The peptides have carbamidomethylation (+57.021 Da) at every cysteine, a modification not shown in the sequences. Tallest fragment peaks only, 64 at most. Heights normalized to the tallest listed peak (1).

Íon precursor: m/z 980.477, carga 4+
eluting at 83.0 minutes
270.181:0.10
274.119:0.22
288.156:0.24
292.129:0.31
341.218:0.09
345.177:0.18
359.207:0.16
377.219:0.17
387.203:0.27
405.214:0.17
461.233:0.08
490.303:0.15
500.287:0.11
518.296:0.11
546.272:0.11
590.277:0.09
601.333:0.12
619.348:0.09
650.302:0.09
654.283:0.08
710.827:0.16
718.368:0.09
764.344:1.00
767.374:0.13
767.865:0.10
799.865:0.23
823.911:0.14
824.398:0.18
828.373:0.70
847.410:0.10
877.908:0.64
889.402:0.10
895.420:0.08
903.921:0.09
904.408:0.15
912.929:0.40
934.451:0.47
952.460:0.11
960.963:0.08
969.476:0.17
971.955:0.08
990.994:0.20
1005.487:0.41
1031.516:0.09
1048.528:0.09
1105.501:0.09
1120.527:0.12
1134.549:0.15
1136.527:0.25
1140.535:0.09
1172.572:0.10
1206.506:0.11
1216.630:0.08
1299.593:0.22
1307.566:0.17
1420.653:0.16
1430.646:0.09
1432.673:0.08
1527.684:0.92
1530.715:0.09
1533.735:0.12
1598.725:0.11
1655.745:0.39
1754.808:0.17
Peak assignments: 270.181 internal-LVG, 274.119 b3-18, 292.129 b3, 341.218 internal-LVGA, 377.219 a4, 387.203 b4-18, 405.214 b4, 461.233 y4, 490.303 a5, 500.287 b5-18, 518.296 b5, 590.277 y5, 601.333 b6-18, 619.348 b6, 650.302 y11(2+), 718.368 y6, 764.344 y13(2+), 799.865 y14(2+), 828.373 y15(2+), 847.410 y7, 877.908 y16(2+), 903.921 b17-18(2+), 904.408 b17-17(2+), 912.929 b17(2+), 934.451 y17(2+), 960.963 b18-17(2+), 969.476 b18(2+), 990.994 y18(2+), 1005.487 y9, 1136.527 y10, 1299.593 y11, 1430.646 y12, 1527.684 y13, 1598.725 y14, 1655.745 y15, 1754.808 y16
Proposed peptides: {"FGSILTTTDIDKDSNTDILLVGAPMYMGTEKEEQGK with an M+1 precursor": "fair, 75%", "FGSILTTTDIDKDSN[+0.9840]TDILLVGAPMYMGTEKEEQGK": "speculative, 10%"}
A deamidated peptide is hard to tell from a heavier isotope of the unmodified one.
Species: Homo sapiens
Observed mass: 3917.879 Da (M+1 peak)

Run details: The specimen is from Homo sapiens. Dissociation method: HCD.